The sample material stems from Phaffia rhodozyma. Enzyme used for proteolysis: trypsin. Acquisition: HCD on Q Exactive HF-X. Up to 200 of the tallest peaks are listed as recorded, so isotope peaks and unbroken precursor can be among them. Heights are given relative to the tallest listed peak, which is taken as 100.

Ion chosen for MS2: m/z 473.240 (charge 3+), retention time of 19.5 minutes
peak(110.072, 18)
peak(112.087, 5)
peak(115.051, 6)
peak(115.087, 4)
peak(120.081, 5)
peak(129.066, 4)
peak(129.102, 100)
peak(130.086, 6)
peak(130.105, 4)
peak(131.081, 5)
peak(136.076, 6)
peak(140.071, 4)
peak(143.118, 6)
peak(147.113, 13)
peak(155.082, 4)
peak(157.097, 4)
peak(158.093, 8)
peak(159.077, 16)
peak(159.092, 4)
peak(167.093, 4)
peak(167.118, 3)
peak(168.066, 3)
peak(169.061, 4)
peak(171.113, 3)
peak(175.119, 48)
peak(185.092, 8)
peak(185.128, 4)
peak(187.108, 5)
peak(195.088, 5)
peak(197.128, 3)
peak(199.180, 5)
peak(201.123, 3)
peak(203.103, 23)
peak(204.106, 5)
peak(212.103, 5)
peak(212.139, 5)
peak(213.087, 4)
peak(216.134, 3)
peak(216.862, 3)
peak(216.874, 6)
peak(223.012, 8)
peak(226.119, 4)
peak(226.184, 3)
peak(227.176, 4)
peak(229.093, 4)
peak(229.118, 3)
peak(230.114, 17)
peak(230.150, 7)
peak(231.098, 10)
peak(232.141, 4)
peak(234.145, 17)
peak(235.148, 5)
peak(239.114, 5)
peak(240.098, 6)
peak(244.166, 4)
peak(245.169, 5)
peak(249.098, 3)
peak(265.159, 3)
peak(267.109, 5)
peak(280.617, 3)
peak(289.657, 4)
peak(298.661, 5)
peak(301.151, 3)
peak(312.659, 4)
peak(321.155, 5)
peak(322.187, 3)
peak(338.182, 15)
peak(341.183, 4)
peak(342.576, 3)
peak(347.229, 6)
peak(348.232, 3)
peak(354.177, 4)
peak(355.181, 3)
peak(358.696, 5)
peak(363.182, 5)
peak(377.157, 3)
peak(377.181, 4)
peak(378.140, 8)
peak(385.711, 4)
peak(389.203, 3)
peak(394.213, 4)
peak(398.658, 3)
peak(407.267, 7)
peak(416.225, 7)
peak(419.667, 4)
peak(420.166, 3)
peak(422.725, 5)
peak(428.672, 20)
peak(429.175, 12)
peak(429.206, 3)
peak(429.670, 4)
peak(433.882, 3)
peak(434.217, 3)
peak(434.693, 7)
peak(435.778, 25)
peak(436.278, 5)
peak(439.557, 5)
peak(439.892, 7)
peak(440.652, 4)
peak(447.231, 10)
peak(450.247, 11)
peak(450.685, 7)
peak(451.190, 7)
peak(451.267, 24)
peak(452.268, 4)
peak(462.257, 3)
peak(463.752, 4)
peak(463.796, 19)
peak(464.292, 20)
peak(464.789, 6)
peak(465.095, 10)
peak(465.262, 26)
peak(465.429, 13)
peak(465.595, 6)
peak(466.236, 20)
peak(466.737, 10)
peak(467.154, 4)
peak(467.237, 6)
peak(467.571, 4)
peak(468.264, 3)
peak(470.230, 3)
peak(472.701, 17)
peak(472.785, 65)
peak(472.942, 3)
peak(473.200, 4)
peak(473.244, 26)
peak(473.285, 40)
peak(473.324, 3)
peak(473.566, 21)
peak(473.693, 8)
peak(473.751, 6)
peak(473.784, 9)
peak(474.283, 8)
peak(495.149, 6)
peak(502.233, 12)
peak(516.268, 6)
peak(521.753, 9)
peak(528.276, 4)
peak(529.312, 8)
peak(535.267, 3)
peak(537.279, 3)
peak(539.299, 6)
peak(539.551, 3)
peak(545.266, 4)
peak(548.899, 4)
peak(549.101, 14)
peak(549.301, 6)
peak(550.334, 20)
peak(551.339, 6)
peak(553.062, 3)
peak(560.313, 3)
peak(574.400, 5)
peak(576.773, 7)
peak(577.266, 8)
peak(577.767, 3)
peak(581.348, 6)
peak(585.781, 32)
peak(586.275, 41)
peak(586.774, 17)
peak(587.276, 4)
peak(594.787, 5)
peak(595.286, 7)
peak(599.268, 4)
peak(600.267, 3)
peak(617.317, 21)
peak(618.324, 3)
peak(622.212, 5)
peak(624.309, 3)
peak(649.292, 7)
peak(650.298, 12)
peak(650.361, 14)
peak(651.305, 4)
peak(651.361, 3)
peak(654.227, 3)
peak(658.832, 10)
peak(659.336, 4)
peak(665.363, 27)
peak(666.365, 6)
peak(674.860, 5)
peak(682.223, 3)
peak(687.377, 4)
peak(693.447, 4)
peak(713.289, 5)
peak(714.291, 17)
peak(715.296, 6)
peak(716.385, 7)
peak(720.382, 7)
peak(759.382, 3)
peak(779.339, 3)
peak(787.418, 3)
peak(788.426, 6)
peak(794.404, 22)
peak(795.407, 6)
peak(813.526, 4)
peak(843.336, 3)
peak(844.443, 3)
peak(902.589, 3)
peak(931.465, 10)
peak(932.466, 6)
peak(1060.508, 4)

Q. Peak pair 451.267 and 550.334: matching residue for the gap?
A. The observed gap, 99.067, agrees with the residue mass of valine (V), 99.068.

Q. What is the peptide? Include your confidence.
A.
* TKQEHEDVLYR: 99%

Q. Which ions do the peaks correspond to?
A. 175.119 (y1+) | 338.182 (y2+) | 451.267 (y3+) | 550.334 (y4+) | 665.363 (y5+) | 794.404 (y6+) | 931.465 (y7+) | 466.236 (y7++) | 1060.508 (y8+) | 594.787 (y9++) | 658.832 (y10++) | 439.557 (y10+++) | 230.150 (b2+) | 624.309 (b5+) | 312.659 (b5++) | 377.181 (b6++) | 434.693 (b7++) | 158.093 (y1-NH3+) | 321.155 (y2-NH3+) | 521.753 (y8-H2O++) | 585.781 (y9-H2O++) | 586.275 (y9-NH3++) | 212.139 (b2-H2O+) | 341.183 (b3-NH3+) | 470.230 (b4-NH3+) | 473.244 (p+++) | 110.072 (immonium H) | 112.087 (immonium R-NH3) | 136.076 (immonium Y) | 439.892 (y10+++ 13C) | 452.268 (y3+ 13C) | 466.737 (y7++ 13C) | 467.237 (y7++ 13C2) | 551.339 (y4+ 13C) | 586.774 (y9-NH3++ 13C) | 587.276 (y9-NH3++ 13C2) | 595.286 (y9++ 13C) | 659.336 (y10++ 13C) | 666.365 (y5+ 13C) | 795.407 (y6+ 13C) | 932.466 (y7+ 13C)